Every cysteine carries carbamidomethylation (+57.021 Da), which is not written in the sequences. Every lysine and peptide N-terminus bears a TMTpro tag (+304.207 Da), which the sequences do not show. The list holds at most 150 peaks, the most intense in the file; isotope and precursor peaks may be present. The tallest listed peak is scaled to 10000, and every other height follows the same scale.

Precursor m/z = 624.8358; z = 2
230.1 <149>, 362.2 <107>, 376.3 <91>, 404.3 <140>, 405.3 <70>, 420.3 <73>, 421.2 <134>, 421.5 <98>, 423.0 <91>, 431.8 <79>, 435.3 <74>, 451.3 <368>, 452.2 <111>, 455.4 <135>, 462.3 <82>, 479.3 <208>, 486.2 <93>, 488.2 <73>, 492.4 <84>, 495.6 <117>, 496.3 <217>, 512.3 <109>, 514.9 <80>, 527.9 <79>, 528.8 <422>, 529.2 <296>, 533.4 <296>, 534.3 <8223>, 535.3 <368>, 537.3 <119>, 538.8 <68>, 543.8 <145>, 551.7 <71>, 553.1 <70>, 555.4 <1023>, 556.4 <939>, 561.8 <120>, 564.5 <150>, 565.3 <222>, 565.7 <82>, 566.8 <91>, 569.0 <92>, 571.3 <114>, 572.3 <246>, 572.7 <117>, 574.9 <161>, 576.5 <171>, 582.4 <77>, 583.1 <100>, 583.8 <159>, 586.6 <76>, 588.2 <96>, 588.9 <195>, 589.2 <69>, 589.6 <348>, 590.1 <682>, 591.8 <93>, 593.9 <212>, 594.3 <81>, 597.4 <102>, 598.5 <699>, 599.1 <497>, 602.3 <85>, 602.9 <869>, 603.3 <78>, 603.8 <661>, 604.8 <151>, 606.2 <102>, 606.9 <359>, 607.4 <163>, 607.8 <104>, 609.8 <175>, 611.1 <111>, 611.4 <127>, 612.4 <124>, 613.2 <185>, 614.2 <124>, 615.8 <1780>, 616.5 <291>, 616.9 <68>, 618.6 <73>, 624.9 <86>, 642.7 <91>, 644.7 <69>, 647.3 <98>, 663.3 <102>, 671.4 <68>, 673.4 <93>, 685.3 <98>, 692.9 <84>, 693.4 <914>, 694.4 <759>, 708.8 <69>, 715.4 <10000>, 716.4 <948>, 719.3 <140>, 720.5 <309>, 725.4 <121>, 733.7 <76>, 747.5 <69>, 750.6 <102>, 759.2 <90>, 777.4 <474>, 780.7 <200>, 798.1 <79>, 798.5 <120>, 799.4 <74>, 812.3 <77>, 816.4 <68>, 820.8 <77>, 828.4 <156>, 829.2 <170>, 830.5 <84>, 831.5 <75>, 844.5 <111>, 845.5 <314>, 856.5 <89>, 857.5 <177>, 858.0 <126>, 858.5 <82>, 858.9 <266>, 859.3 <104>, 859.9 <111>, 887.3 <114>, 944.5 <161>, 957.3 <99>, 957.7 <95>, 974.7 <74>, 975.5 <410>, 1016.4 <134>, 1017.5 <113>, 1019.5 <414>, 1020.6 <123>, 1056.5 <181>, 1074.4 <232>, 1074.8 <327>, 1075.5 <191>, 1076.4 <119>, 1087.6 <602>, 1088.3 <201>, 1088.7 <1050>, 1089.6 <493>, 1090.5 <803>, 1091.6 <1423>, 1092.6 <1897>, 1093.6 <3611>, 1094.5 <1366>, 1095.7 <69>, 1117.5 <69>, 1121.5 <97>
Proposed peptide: GGDWGPTVR
Match confidence: 0.95
Next best: none in contention
Mods: only the fixed ones
Molecular formula: C49[13C]7H86N14[15N]2O16
Calculated mass: 1247.6583 Da
Error: -1.0 ppm
Explained intensity: 40%
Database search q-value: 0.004
Species: Streptomyces formicae
Neutral mass: 1247.657 Da
Ions assigned: 529.2 (y5), 534.3 (b3), 535.3 (b3 isotope), 615.8 (precursor-H2O^2+), 715.4 (y6), 716.4 (y6 isotope), 720.5 (b4), 777.4 (b5), 975.5 (b7), 1074.4 (b8)

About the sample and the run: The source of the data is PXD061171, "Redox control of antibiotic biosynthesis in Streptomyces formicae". The sample was sourced from Streptomyces formicae. Recorded for this sample: material: whole-cell biomass; medium: SFM agar; time: 5 days growth. Proteins were cut into peptides with trypsin. Fragmentation: CID; instrument: Orbitrap Eclipse. Low-resolution MS/MS; allow 0.5 m/z on fragment masses.